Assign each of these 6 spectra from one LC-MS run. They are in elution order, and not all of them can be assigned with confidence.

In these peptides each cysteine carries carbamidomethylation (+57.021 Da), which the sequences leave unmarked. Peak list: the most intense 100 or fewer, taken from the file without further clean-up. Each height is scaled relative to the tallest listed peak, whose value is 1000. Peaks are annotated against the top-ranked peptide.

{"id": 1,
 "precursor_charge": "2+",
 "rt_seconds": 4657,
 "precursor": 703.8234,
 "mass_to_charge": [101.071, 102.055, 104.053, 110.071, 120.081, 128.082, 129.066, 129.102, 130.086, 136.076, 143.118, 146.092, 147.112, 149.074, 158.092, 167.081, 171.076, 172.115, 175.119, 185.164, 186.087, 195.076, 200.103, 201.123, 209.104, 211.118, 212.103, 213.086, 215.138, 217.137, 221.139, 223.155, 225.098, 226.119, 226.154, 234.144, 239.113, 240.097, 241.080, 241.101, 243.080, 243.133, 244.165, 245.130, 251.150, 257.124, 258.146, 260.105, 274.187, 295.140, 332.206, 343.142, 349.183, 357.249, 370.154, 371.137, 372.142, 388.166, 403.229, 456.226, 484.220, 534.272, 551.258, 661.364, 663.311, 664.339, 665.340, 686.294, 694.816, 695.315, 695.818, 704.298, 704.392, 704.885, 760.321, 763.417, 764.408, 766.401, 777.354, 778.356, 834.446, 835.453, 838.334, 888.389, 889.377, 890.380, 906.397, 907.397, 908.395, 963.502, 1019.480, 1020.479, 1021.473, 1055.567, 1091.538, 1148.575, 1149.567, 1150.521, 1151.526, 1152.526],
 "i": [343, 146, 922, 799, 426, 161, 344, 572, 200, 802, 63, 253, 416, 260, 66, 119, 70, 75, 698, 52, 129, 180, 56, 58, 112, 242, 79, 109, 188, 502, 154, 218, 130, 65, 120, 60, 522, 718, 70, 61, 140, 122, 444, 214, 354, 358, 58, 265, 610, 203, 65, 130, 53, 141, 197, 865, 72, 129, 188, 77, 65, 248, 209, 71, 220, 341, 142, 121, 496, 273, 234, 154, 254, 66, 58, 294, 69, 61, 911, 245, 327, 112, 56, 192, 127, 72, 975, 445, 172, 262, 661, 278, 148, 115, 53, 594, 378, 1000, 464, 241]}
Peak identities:
- a1, 101.071
- Imm-E, 102.055
- Imm-M, 104.053
- y1-NH3, 158.092
- y1, 175.119
- internal LE-CO, 215.138
- internal ML-CO, 217.137
- b2-H2O, 239.113
- b2-NH3, 240.097
- b2-NH3 13C, 241.101
- internal LE, 243.133
- internal ML, 245.130
- b2, 257.124
- internal QM, 260.105
- y2, 274.187
- b3-H2O, 370.154
- b3-NH3, 371.137
- b3-NH3 13C, 372.142
- b3, 388.166
- y3, 403.229
- b4-NH3, 484.220
- y4, 534.272
- y5, 663.311
- p-H2O^2+, 694.816
- p-H2O^2+ 13C, 695.315
- p-H2O^2+ 13C2, 695.818
- y6-NH3, 760.321
- y6, 777.354
- y6 13C, 778.356
- y7-H2O, 888.389
- y7-NH3, 889.377
- y7-NH3 13C, 890.380
- y7, 906.397
- y7 13C, 907.397
- y7 13C2, 908.395
- y8, 1019.480
- y8 13C, 1020.479
- y9, 1150.521
- y9 13C, 1151.526
- y9 13C2, 1152.526
Potential peptides:
- QQMLENQ(deam)MEVR (prob. 98%)
Calculated mass: 1405.6330 Da
Cleavages seen: 9 of 10
Protein: Spectrin beta chain, non-erythrocytic 1 (Sptbn1, Q62261)
Residues: 1422-1432
Precursor neutral mass: 1405.632 Da

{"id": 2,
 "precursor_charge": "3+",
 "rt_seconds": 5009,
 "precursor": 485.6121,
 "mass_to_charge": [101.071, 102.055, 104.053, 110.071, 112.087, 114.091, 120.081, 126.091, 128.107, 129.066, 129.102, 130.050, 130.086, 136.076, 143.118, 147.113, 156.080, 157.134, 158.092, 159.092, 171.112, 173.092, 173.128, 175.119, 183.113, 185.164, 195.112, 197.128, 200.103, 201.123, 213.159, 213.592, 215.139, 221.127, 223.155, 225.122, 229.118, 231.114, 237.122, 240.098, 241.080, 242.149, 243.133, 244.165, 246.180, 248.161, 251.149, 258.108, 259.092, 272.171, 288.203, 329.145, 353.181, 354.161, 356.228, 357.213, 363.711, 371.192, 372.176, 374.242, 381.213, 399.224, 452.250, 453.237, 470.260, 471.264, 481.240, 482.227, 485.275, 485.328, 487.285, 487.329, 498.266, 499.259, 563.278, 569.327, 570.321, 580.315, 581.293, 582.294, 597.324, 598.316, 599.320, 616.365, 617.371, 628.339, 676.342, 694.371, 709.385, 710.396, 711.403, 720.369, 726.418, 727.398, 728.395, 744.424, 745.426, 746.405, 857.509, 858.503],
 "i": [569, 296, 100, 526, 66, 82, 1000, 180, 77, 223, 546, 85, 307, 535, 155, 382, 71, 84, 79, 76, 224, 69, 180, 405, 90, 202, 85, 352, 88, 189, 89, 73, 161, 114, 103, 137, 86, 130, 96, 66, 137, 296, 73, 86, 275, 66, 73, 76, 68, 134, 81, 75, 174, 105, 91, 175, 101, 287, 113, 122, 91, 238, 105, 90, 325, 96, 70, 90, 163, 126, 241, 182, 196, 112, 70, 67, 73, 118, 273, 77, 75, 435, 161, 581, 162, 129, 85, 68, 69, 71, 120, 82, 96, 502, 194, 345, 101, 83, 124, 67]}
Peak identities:
- Imm-Q, 101.071
- Imm-E, 102.055
- y1-H2O, 129.102
- y1-NH3, 130.086
- a1, 143.118
- y1, 147.113
- b1, 171.112
- y4^2+, 244.165
- y2, 246.180
- internal EAQ, 329.145
- internal LQE-H2O, 353.181
- y3-H2O, 356.228
- y3-NH3, 357.213
- y6-H2O^2+, 363.711
- internal LQE, 371.192
- y3, 374.242
- b3-H2O, 381.213
- b3, 399.224
- b4-H2O, 452.250
- b4-NH3, 453.237
- b4, 470.260
- b4 13C, 471.264
- y4, 487.329
- a5, 570.321
- b5-NH3, 581.293
- b5-NH3 13C, 582.294
- b5, 598.316
- b5 13C, 599.320
- y5, 616.365
- y5 13C, 617.371
- b6-NH3, 694.371
- b6, 711.403
- y6-H2O, 726.418
- y6-NH3, 727.398
- y6-NH3 13C, 728.395
- y6, 744.424
- y6 13C, 745.426
- y7, 857.509
Potential peptides:
- (ac)-KVEAQLQELQVK (prob. 90%)
Calculated mass: 1453.8140 Da
Cleavages seen: 10 of 11
Protein: Myosin-9 (Myh9, Q8VDD5)
Residues: 1249-1260
Precursor neutral mass: 1453.814 Da

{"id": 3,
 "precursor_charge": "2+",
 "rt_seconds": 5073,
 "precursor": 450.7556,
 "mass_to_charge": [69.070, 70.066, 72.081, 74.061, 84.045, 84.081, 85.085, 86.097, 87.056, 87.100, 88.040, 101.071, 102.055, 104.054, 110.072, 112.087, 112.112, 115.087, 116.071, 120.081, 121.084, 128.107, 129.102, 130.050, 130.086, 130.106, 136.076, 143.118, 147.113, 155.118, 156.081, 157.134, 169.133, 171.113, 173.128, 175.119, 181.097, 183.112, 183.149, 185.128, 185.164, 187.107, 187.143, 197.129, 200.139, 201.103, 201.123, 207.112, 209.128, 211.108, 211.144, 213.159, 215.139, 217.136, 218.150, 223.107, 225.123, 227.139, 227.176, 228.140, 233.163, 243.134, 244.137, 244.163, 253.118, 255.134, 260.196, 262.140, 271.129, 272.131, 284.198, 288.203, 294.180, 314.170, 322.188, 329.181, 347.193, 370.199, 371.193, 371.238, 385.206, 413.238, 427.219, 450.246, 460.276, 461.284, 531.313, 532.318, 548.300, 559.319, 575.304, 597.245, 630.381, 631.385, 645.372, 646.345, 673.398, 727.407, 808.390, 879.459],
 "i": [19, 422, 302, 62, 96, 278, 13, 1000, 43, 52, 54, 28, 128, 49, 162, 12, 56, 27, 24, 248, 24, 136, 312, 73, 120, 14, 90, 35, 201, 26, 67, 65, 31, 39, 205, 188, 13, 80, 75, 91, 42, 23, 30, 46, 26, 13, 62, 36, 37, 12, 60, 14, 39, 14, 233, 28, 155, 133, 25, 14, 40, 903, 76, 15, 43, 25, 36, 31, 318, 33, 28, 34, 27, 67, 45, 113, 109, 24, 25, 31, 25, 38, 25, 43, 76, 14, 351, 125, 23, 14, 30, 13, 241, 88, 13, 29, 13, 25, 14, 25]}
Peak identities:
- Imm-V, 72.081
- Imm-E-H2O, 84.045
- Imm-K-NH3, 84.081
- Imm-K-NH3 13C, 85.085
- Imm-L/I, 86.097
- Imm-L/I 13C, 87.100
- Imm-D, 88.040
- Imm-E, 102.055
- y1-H2O, 129.102
- a1, 130.050
- y1-NH3, 130.086
- y1-H2O 13C, 130.106
- internal VA-CO, 143.118
- y1, 147.113
- internal AI-CO, 157.134
- internal VA, 171.113
- internal AI, 185.128
- internal LV-CO, 185.164
- y2-H2O, 200.139
- y2-NH3, 201.123
- internal LV, 213.159
- y2, 218.150
- a2, 243.134
- a2 13C, 244.137
- b2-H2O, 253.118
- b2, 271.129
- b2 13C, 272.131
- internal LVA, 284.198
- internal AIE, 314.170
- y3-H2O, 329.181
- y3, 347.193
- b3, 370.199
- internal AIEA, 385.206
- internal VAIE, 413.238
- y4, 460.276
- y4 13C, 461.284
- y5, 531.313
- y5 13C, 532.318
- y6, 630.381
- y6 13C, 631.385
Potential peptides:
- (ac)-DLVAIEAK (prob. 80%)
- something unlisted (prob. 20%)
Precursor neutral mass: 899.497 Da

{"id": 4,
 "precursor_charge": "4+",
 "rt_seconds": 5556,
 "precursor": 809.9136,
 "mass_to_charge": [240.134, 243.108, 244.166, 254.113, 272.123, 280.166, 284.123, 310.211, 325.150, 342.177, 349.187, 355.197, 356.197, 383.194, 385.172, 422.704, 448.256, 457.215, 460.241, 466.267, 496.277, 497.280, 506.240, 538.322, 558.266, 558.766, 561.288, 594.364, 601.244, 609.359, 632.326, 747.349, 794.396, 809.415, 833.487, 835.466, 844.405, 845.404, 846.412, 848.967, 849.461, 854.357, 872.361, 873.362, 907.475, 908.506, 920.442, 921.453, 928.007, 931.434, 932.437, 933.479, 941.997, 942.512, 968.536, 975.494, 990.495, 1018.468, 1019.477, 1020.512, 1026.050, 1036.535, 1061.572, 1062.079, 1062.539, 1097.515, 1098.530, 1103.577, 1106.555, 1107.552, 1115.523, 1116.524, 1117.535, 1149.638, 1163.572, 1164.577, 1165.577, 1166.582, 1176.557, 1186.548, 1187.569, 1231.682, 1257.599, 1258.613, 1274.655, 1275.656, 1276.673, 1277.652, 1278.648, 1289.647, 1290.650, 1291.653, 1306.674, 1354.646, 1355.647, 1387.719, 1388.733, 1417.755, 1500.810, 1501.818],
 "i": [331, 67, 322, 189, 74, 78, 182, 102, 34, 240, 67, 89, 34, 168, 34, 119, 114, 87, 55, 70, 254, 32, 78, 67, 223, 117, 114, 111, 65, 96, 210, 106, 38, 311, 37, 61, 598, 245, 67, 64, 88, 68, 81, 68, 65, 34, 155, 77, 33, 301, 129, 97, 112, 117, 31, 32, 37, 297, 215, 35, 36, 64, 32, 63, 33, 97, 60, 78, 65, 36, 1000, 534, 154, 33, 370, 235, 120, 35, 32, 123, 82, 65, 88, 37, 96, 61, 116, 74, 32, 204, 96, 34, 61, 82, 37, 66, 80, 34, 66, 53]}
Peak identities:
- internal PAA, 240.134
- y2, 244.166
- internal PSS-H2O, 254.113
- internal PSS, 272.123
- b3, 284.123
- internal PVL, 310.211
- y3-H2O, 355.197
- y3-H2O 13C, 356.197
- b4, 383.194
- internal PDAT, 385.172
- y8^2+, 422.704
- y9-H2O^2+, 457.215
- y4, 460.241
- internal PAPTV, 466.267
- b5, 496.277
- b5 13C, 497.280
- y11^2+, 558.266
- y11^2+ 13C, 558.766
- y5, 561.288
- internal PDATSE, 601.244
- b6, 609.359
- y6, 632.326
- y7, 747.349
- y8, 844.405
- y8 13C, 845.404
- y8 13C2, 846.412
- y9, 931.434
- y9 13C, 932.437
- b18-NH3^2+, 933.479
- b18^2+, 941.997
- b9, 975.494
- y10, 1018.468
- y10 13C, 1019.477
- b20^2+, 1026.050
- b21^2+, 1061.572
- b21^2+ 13C, 1062.079
- b10, 1062.539
- y11-H2O, 1097.515
- y11, 1115.523
- y11 13C, 1116.524
- y11 13C2, 1117.535
- b11, 1176.557
- y12, 1186.548
- y13, 1257.599
- b12, 1289.647
- b12 13C, 1290.650
- b12 13C2, 1291.653
- y14, 1354.646
- y14 13C, 1355.647
- b13, 1417.755
Potential peptides:
- ADPVLLNN(deam)HSNLKPAPTVPAAPSSPDATSEPK (prob. 45%)
- ADPVLLN(deam)NHSNLKPAPTVPAAPSSPDATSEPK (prob. 45%)
- ADPVLLNNHSN(deam)LKPAPTVPAAPSSPDATSEPK (prob. 5%)
The fragments leave the site open.
Protein: Cell cycle exit and neuronal differentiation protein 1 (Cend1, Q9JKC6)
Residues: 67-98
Precursor neutral mass: 3235.625 Da

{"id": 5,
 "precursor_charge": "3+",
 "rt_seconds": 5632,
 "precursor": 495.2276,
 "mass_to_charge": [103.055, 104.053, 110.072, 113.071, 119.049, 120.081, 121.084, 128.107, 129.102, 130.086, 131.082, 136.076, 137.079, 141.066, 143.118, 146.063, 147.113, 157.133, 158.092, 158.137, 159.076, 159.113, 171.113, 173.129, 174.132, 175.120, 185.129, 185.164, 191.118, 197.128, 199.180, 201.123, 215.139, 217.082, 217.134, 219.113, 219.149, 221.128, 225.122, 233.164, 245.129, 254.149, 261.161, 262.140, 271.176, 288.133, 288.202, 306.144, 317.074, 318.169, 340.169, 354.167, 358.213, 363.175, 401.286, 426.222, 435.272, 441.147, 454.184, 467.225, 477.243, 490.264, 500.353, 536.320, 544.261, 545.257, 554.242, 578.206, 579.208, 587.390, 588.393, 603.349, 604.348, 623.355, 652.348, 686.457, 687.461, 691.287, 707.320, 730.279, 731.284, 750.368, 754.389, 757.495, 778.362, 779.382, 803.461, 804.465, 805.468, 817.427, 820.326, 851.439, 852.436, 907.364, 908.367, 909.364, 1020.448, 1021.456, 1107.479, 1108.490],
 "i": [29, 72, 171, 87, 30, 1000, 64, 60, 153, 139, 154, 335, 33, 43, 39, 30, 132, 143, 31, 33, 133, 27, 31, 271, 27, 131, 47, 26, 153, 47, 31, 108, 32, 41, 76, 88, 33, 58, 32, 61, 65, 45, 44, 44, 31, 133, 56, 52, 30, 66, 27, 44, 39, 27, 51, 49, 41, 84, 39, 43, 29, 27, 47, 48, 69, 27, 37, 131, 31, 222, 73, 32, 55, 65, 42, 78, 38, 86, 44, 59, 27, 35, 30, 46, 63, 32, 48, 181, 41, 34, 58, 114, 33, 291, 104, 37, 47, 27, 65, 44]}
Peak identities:
- Imm-M, 104.053
- Imm-H, 110.072
- Imm-F, 120.081
- Imm-F 13C, 121.084
- Imm-Y, 136.076
- Imm-Y 13C, 137.079
- y1-NH3, 158.092
- y1, 175.120
- y2-NH3, 271.176
- y2, 288.202
- y3, 435.272
- y4, 536.320
- y9^2+, 545.257
- y5, 623.355
- b7, 730.279
- b7 13C, 731.284
- y6, 754.389
Potential peptides:
- (+26)-SGSHGYDMSTFIR (prob. 70%)
- something unlisted (prob. 30%)
Precursor neutral mass: 1482.661 Da

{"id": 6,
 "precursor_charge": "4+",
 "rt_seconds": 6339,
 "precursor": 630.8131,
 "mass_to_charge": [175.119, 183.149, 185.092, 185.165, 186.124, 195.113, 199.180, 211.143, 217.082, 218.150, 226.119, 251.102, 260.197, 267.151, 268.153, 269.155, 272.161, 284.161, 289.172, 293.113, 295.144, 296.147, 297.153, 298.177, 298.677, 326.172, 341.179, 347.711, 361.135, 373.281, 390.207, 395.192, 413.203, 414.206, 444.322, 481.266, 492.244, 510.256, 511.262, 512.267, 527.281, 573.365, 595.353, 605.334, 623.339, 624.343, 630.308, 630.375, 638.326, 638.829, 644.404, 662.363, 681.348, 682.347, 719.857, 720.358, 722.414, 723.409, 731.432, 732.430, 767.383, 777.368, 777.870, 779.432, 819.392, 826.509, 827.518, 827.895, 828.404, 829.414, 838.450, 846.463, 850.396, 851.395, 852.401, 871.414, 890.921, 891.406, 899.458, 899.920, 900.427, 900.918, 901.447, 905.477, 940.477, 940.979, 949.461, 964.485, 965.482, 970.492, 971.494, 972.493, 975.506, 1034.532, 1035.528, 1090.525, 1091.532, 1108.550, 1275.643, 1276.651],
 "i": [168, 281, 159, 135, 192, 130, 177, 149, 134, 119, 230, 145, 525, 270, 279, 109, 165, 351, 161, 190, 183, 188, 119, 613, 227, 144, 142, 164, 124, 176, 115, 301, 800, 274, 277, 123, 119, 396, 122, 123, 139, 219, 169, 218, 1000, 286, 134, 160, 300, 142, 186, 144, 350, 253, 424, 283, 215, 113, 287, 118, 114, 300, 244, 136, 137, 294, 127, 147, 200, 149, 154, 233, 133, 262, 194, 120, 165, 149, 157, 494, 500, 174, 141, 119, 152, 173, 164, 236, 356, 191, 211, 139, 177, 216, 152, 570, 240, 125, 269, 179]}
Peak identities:
- internal PI-CO, 183.149
- internal GK, 186.124
- internal PI, 211.143
- internal TD, 217.082
- y2, 260.197
- b2, 284.161
- internal GSTD, 361.135
- y3, 373.281
- b3-H2O, 395.192
- b3, 413.203
- b3 13C, 414.206
- y4, 444.322
- b4-H2O, 492.244
- b4, 510.256
- b4 13C, 511.262
- y5, 573.365
- b5-H2O, 605.334
- b5, 623.339
- b5 13C, 624.343
- y12^2+, 638.326
- y12^2+ 13C, 638.829
- y6, 644.404
- y13^2+, 719.857
- y13^2+ 13C, 720.358
- b6, 722.414
- y7, 731.432
- y7 13C, 732.430
- y14^2+, 777.368
- y14^2+ 13C, 777.870
- b7, 779.432
- y15-NH3^2+, 819.392
- y15^2+, 827.895
- y15^2+ 13C, 828.404
- y8, 846.463
- y16^2+, 871.414
- y17-H2O^2+, 890.921
- y17-NH3^2+, 891.406
- y17^2+, 899.920
- y17^2+ 13C, 900.427
- y18^2+, 949.461
- y9, 975.506
- y10, 1090.525
- y10 13C, 1091.532
- y12, 1275.643
- y12 13C, 1276.651
Potential peptides:
- (+26)-EKEPIVGSTDYGKDEDSAEALLK (prob. 85%)
- something unlisted (prob. 15%)
Calculated mass: 2519.2279 Da
Cleavages seen: 19 of 22
Protein: Spectrin alpha chain, non-erythrocytic 1 (Sptan1, P16546)
Residues: 908-930
Precursor neutral mass: 2519.223 Da

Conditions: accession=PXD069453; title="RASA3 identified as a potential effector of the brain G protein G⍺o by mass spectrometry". The sample was sourced from Mus musculus. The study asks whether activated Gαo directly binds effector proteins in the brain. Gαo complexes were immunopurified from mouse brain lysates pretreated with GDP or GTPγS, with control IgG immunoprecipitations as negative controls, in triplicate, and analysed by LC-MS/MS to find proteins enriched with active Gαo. The digesting enzyme was trypsin. What were the spectra measured on? Q Exactive Plus.